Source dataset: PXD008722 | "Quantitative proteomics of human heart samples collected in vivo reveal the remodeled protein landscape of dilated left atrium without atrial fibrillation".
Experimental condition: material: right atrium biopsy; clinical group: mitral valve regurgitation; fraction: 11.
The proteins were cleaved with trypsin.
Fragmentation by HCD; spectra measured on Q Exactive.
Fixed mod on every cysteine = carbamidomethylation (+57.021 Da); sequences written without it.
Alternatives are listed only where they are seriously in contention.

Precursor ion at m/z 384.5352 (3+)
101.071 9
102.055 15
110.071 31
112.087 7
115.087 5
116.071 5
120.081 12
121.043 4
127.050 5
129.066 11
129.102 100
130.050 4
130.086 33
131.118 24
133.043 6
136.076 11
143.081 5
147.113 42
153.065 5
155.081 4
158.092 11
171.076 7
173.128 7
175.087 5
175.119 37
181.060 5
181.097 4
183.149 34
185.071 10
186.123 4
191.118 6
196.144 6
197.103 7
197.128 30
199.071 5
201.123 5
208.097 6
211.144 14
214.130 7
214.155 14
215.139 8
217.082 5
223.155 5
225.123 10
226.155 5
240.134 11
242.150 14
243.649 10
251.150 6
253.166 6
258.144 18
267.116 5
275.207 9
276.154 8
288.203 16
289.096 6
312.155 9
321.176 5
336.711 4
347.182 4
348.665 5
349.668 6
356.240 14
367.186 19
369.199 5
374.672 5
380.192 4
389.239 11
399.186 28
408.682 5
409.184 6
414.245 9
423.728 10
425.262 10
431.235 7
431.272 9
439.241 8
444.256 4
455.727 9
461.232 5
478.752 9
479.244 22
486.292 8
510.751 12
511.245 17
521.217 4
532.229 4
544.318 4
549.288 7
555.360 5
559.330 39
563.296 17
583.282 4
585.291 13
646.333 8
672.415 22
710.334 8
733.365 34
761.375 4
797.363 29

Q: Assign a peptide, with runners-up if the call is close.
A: LQISM(ox)CQKK, confident, 99%

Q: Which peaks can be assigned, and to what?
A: y_1 (147.113) | y_2 (275.207) | y_4 (563.296) | y_5 (710.334) | y_6 (797.363) | y_6(2+) (399.186) | y_7(2+) (455.727) | b_2 (242.150) | y_1-H2O (129.102) | y_1-NH3 (130.086) | y_5-CH4SO (646.333) | y_6-CH4SO (733.365) | y_6-CH4SO(2+) (367.186) | y_7-CH4SO(2+) (423.728) | y_8-H2O(2+) (510.751) | y_8-NH3(2+) (511.245) | b_2-NH3 (225.123) | a_2 (214.155) | Imm-Q (101.071) | Imm-C(cam) (133.043)

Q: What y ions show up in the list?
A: y1, y2, y4, y5, y6 and y7.

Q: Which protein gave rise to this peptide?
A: Peptidyl-prolyl cis-trans isomerase FKBP5 (FKBP5, Q13451), residues 389 to 397.